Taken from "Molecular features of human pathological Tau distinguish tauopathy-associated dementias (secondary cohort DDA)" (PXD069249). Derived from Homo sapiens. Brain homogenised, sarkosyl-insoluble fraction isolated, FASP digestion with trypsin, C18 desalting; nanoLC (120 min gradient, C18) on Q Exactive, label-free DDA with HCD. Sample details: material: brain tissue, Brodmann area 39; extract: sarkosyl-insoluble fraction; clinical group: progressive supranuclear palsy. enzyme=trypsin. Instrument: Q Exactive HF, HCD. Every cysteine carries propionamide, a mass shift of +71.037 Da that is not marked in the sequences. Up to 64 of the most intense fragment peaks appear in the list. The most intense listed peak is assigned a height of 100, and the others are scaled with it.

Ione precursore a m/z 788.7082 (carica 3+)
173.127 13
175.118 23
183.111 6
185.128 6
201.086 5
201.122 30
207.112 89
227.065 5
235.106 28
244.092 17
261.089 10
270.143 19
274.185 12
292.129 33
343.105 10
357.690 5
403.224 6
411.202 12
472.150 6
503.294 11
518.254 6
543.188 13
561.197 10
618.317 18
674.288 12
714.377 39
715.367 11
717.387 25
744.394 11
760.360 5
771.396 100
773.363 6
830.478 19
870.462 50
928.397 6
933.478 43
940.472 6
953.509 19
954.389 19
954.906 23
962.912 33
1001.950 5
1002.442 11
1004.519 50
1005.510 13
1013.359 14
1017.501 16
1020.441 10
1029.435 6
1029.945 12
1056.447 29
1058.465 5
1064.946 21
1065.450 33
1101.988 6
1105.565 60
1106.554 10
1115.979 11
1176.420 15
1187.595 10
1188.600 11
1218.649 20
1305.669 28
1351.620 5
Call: EGCEAIVDTGTSLM(+15.99)VGPVDEVR 99%
Elemental formula: C97H162N26O38S2
Monoisotopic mass: 2363.0985 Da
Protein: Cathepsin D (CTSD, P07339)
Observed mass: 2363.103 Da
Assigned peaks: y1 (175.118), y2 (274.185), b3-H2O (343.105), y6(2+) (357.690), y3 (403.224), b4-H2O (472.150), y4 (518.254), b5-H2O (543.188), b5 (561.197), b6 (674.288), y6 (714.377), y7 (771.396), y8 (870.462), y9 (1017.501)
Probably co-isolated: VTSLTACLVDQSLR [z=2] - b2 (201.122), y4 (503.294), y5 (618.317), y6 (717.387), y8 (1004.519)